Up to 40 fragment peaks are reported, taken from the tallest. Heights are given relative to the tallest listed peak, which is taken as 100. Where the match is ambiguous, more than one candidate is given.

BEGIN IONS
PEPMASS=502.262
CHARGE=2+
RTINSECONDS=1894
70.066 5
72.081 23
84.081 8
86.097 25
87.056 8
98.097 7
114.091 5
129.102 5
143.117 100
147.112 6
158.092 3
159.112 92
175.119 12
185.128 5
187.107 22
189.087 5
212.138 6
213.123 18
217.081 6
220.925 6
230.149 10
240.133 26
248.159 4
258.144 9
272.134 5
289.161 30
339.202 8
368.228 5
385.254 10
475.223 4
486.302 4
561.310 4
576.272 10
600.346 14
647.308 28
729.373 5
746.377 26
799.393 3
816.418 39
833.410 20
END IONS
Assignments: y1+ +R at 175.119, y2+ +N at 289.161, y4+ +AD at 475.223, y5+ +T at 576.272, y6+ +A at 647.308, y7+ +V at 746.377, y8+ +S at 833.410, b2+ +(cam)-LS at 258.144, y1-NH3+ at 158.092, y2-NH3+ at 272.134, b2-H2O+ at 240.133, b3-H2O+ at 339.202, a1+ at 143.117, a2+ at 230.149, internal SV-CO at 159.112, internal SV at 187.107, imm V at 72.081, imm L/I at 86.097, imm N at 87.056
Interpretation: (cam)-LSVATADNR
Estimated confidence: high, 85%
Modified residues: carbamidomethylation on the N-terminus | Theoretical neutral mass: 1002.5094 Da | Matched intensity: 73% | Source protein: Elongation factor 3A (YEF3, P16521) | Location: 18-26 | Protein's organism: Saccharomyces cerevisiae | Observed mass: 1002.509 Da | Order taken from the database: A6-D7

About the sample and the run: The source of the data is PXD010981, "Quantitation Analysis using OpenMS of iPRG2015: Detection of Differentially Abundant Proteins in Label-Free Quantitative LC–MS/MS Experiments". Taxon: Saccharomyces cerevisiae. Proteins were subjected to digestion with trypsin. Note that the data were acquired on Q Exactive with HCD fragmentation.